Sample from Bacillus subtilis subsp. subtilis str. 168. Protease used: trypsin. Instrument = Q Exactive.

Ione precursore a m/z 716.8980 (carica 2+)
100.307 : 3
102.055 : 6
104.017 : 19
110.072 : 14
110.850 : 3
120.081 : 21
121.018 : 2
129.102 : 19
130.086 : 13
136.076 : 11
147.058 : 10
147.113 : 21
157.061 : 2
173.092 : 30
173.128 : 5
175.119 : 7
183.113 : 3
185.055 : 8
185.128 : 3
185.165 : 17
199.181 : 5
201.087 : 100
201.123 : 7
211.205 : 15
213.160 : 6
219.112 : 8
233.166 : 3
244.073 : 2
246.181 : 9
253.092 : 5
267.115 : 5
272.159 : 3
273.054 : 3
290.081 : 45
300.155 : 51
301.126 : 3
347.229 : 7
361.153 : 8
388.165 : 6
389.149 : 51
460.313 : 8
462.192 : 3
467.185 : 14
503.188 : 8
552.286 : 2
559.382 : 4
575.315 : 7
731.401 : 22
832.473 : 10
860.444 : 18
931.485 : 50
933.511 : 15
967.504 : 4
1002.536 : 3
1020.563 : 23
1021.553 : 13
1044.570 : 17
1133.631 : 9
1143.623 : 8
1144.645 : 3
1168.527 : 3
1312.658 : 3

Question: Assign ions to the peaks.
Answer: y1 at 147.113; y2 at 246.181; y3 at 347.229; y4 at 460.313; y5 at 559.382; y8 at 832.473; y10 at 1020.563; y11 at 1133.631; b2 at 201.087; b3 at 300.155; y1-H2O at 129.102; y1-NH3 at 130.086; a2 at 173.092; a3 at 272.159; imm. E at 102.055

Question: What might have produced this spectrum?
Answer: AEVLSTGTDVLTVK
Estimated probability: 99%

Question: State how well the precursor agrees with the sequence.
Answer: Theoretical m/z = 716.8983, thus error = -0.4 ppm.

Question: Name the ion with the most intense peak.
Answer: Ion: b2. m/z: 201.087. Corresponds to the first 2 residues (AE), charge 1+.

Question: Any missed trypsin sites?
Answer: There are none.